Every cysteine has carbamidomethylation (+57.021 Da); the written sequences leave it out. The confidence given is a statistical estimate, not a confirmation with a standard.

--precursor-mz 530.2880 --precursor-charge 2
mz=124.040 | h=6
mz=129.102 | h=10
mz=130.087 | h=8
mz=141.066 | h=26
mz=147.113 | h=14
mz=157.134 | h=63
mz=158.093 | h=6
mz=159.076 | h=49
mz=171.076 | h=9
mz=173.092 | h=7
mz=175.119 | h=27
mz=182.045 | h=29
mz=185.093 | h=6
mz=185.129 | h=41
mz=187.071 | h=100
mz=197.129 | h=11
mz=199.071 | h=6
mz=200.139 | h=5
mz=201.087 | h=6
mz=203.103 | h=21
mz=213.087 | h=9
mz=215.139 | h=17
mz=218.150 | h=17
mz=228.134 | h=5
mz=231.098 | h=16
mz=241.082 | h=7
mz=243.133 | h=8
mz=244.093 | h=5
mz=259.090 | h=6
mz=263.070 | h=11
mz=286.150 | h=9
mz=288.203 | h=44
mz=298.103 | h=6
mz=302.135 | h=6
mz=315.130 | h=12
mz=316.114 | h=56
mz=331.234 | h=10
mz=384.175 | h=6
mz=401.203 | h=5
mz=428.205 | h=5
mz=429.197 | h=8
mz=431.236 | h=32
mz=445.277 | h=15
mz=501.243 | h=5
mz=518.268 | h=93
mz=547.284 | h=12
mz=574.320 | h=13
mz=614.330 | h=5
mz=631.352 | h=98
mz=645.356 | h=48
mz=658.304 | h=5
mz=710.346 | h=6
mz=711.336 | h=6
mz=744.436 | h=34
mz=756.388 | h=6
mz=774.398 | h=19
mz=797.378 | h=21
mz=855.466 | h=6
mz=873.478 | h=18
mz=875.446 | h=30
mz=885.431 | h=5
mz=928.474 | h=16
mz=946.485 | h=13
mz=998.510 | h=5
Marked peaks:
m/z 147.113: y1 +K
m/z 218.150: y2 +A
m/z 331.234: y3 +L
m/z 445.277: y4 +N
m/z 574.320: y5 +E
m/z 645.356: y6 +A
m/z 774.398: y7 +E
m/z 875.446: y8 +T
m/z 946.485: y9 +A
m/z 185.129: b2 +LA
m/z 129.102: y1-H2O
m/z 130.087: y1-NH3
m/z 200.139: y2-H2O
m/z 756.388: y7-H2O
m/z 928.474: y9-H2O
m/z 711.336: b7-H2O
m/z 157.134: a2
m/z 302.135: int(ATE)
m/z 315.130: int(AEN)
Rank 1: LATEAENLAK
Chance of being right: 0.99
Modified residues: none | Formula: C45H78N12O17 | Monoisotopic mass: 1058.5608 Da | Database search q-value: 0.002 | Species: Spodoptera frugiperda | Measured neutral mass: 1058.561 Da | Residues whose order the peaks leave open: none

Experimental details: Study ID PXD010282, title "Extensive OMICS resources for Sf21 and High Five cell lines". Species in the dataset: Spodoptera frugiperda and Trichoplusia ni. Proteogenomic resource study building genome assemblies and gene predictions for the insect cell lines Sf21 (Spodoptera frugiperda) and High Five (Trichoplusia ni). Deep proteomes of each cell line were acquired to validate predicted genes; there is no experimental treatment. Recorded for this sample: strain: Sf21; material: cells; extract: tryptic peptides, high pH reversed-phase prefractionated; method: MaxQuant Andromeda peak list, HCD FTMS. Digest: trypsin. Fragments with a clear isotope pattern were recalculated as singly charged ions.